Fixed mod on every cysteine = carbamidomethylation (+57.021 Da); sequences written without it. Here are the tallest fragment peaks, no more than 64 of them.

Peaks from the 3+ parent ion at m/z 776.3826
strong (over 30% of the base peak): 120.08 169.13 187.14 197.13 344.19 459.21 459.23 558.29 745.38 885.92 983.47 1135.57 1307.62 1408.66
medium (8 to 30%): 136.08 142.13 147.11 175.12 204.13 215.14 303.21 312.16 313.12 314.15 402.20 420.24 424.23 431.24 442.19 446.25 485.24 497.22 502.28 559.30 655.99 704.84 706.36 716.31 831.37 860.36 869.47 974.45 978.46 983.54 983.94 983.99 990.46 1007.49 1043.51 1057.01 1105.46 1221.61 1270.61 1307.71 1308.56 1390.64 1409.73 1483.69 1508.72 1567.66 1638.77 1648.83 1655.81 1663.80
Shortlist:
1) ITFPVDFVTGDKFDENAQVGK 90%
Elemental formula: C106H159N25O34
Monoisotopic mass: 2326.1481 Da
Intensity explained: 44%
Backbone bonds with an ion: 9 of 20
Order taken from the database: I1-T2, P4-V8, G10-D11, F13-D14, E15-Q18, G20-K21
Matched peaks:
204.13,y2
303.21,y3
745.38,y7
1007.49,y9
1135.57,y10
1307.62,y12
1408.66,y13
704.84,y13 2+
983.47,y18 2+
655.99,y18 3+
1057.01,y19 2+
215.14,b2
990.46,y9-NH3
1390.64,y13-H2O
197.13,b2-H2O
344.19,b3-H2O
187.14,a2
402.20,TGDK internal
558.29,PVDFV internal
120.08,immonium F

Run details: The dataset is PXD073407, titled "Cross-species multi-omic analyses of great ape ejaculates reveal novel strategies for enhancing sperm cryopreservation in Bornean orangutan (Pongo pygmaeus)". Species in the dataset: Pan troglodytes and Pongo pygmaeus. Sample details: material: sperm cells. The proteins were cleaved with trypsin. Acquisition was done on Orbitrap Fusion.